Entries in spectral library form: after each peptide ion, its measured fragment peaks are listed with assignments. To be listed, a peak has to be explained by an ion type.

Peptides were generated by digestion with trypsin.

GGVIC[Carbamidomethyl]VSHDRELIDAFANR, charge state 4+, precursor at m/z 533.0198
1) 120.081,"90" imm(F)
2) 175.119,"38" y1
3) 214.118,"34" b3
4) 289.162,"25" y2
5) 360.198,"100" y3
6) 507.267,"60" y4
7) 578.304,"57" y5
8) 601.624,"30" y15+++
9) 602.822,"22" y10++
10) 639.318,"17" y16+++
11) 639.652,"31" y16+++ iso1
12) 693.329,"44" y6
13) 728.866,"19" y12++
14) 772.383,"73" y13++
15) 772.884,"81" y13++ iso1
16) 776.381,"37" b14++
17) 821.917,"70" y14++
18) 822.418,"77" y14++ iso1
19) 901.932,"74" y15++
ID confidence: 0.99

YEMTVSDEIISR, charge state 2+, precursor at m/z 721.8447
1) 104.053,"9" imm(M)
2) 136.075,"65" imm(Y)
3) 175.118,"21" y1
4) 233.095,"10" int(MT)
5) 262.150,"10" y2
6) 265.118,"72" a2
7) 293.112,"83" b2
8) 488.318,"13" y4
9) 507.190,"11" b4-H2O
10) 617.360,"30" y5
11) 732.387,"19" y6
12) 819.418,"100" y7
13) 918.486,"51" y8
14) 1019.534,"61" y9
15) 1150.574,"72" y10
ID confidence: 0.99

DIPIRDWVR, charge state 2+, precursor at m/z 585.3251
1) 158.092,"3" y1-NH3
2) 175.119,"32" y1
3) 183.149,"6" int(IP-CO)
4) 201.123,"35" a2
5) 211.144,"4" int(IP)
6) 229.118,"3" b2
7) 401.181,"3" int(DWV)
8) 460.266,"25" y3
9) 462.755,"25" y7-NH3++
10) 471.269,"24" y7++
11) 519.296,"5" y8-NH3++
12) 527.810,"100" y8++
13) 575.291,"5" y4
14) 576.812,"7" prec-NH3++
15) 595.354,"9" b5
16) 668.349,"2" int(PIRDW)
17) 710.381,"13" b6
18) 714.366,"8" y5-NH3
19) 767.415,"4" int(PIRDWV)
20) 827.451,"8" y6-NH3
21) 896.461,"4" b7
22) 924.503,"23" y7-NH3
23) 967.536,"5" a8
24) 995.533,"4" b8
ID confidence: 0.99